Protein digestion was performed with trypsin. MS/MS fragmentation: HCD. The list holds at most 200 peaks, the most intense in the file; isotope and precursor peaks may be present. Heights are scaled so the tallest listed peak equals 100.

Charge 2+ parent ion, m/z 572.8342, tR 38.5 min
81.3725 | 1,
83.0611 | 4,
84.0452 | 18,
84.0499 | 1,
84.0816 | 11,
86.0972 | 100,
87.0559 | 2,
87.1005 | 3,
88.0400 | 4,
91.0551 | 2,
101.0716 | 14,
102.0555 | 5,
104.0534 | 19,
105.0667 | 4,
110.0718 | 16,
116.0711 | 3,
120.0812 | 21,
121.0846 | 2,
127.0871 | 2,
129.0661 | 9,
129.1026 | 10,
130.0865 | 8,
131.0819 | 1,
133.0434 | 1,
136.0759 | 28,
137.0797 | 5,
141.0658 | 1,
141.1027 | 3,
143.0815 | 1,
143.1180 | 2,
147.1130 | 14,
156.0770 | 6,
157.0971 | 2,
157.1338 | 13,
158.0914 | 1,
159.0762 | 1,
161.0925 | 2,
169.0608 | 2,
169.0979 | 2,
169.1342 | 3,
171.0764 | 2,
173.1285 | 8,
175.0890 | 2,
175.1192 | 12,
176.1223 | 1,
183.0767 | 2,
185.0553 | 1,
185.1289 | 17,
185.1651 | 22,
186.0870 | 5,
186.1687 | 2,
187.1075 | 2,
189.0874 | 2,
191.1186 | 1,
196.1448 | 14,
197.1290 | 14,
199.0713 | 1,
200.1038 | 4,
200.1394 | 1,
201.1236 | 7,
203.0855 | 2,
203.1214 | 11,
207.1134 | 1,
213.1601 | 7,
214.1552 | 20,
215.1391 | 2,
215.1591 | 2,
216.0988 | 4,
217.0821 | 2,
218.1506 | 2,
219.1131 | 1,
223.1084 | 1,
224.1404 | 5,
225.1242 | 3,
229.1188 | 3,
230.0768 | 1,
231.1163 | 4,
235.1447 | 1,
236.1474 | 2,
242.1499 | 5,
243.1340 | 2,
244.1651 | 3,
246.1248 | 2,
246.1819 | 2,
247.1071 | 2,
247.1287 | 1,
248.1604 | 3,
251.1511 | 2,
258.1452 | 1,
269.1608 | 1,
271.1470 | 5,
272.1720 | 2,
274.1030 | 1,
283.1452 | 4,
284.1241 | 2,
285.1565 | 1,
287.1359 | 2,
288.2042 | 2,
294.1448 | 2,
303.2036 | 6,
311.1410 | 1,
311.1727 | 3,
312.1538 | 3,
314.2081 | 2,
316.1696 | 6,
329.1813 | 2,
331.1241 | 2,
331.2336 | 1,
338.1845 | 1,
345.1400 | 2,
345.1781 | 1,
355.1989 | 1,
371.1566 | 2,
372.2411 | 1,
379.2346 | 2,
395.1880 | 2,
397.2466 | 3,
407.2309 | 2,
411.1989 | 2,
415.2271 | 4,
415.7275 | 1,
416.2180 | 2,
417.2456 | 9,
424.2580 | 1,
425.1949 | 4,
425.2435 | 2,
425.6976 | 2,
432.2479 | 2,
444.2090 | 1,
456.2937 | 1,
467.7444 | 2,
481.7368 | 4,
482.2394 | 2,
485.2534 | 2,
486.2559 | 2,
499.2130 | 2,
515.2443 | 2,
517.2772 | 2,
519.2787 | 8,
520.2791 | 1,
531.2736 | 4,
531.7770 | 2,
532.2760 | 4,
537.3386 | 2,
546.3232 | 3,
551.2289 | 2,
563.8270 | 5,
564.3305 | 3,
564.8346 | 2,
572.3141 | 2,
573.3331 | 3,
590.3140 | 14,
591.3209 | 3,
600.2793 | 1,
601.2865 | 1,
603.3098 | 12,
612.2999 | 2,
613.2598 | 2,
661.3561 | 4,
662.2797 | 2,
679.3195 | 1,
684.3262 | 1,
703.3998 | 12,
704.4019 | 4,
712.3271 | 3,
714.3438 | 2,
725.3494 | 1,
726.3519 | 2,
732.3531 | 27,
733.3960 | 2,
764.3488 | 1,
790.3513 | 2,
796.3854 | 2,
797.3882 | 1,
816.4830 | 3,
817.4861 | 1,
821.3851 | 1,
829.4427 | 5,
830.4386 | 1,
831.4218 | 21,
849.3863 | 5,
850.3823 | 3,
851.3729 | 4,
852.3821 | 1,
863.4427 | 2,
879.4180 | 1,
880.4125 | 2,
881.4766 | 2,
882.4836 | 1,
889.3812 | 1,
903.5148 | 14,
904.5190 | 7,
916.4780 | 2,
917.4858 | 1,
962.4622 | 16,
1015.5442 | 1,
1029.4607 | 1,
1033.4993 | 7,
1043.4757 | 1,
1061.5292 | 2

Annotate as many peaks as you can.
147.1130 is y(1) +K, 246.1819 is y(2) +V, 303.2036 is y(3) +G, 432.2479 is y(4) +E, 519.2787 is y(5) +S, 590.3140 is y(6) +A, 703.3998 is y(7) +L, 816.4830 is y(8) +L, 903.5148 is y(9) +S, 242.1499 is b(2) +QI, 329.1813 is b(3) +S, 129.1026 is y(1)-H2O, 130.0865 is y(1)-NH3, 224.1404 is b(2)-H2O, 225.1242 is b(2)-NH3, 311.1727 is b(3)-H2O, 312.1538 is b(3)-NH3, 424.2580 is b(4)-H2O, 425.2435 is b(4)-NH3, 537.3386 is b(5)-H2O, 881.4766 is b(9)-H2O, 101.0716 is a(1), 214.1552 is a(2), 563.8270 is precursor-H2O^2, 274.1030 is internal SEG, 314.2081 is internal ISL, 345.1400 is internal ASEG, 84.0452 is E-H2O immonium, 84.0816 is K-NH3 immonium, 86.0972 is L/I immonium, 102.0555 is E immonium, 87.1005 is L/I immonium+i, 215.1591 is a(2)+i, 520.2791 is y(5)+i, 564.3305 is precursor-H2O^2+i, 564.8346 is precursor-H2O^2+2i, 591.3209 is y(6)+i, 704.4019 is y(7)+i, 817.4861 is y(8)+i, 882.4836 is b(9)-H2O+i, 904.5190 is y(9)+i

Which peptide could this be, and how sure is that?
QISLLASEGVK, probability 99%

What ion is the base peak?
Assignment for m/z 86.0972: L/I immonium, i.e. the immonium ion of leucine or isoleucine.